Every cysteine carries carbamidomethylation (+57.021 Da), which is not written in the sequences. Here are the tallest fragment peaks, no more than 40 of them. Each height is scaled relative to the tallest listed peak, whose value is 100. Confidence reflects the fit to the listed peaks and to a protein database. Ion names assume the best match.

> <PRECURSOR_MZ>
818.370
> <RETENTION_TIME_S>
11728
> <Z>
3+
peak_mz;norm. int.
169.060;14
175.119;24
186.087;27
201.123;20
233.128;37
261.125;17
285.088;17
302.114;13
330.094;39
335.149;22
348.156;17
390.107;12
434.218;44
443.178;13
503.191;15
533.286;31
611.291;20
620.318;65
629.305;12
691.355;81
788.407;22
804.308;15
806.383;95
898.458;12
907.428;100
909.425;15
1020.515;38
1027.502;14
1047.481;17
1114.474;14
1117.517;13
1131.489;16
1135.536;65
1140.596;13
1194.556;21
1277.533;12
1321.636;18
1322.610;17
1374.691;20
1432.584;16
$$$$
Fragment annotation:
169.060	b2-NH3
175.119	y1
186.087	b2
201.123	int. TV
302.114	int. WD
335.149	y2
390.107	int. CDN
434.218	y3
503.191	int. CDNL
533.286	y4
611.291	b6-H2O
620.318	y5
629.305	b6
691.355	y6
806.383	y7
907.428	y8
1020.515	y9
1131.489	b10
1135.536	y10
1432.584	b12
Putative peptide: GQWGTVCDNLWDLTDASVVCR isolated at M+1
Certainty: very likely, 90%
Backbone bonds with an ion: 13 of 20
Source protein: Galectin-3-binding protein (LGALS3BP, Q08380)

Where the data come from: The sample material stems from Homo sapiens. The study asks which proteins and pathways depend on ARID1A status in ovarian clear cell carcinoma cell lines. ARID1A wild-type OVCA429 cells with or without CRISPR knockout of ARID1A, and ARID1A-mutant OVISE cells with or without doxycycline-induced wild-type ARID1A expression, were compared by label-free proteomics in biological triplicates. Sample details: strain: OVISE; material: cultured cells; genotype: ARID1A mutant with tet-inducible wild-type ARID1A; treatment: doxycycline (ARID1A induction); dose: 1 µg/ml; time: 96 h; medium: RPMI 1640 with 10% fetal calf serum. Digest: trypsin. The peptide ions were fragmented by HCD.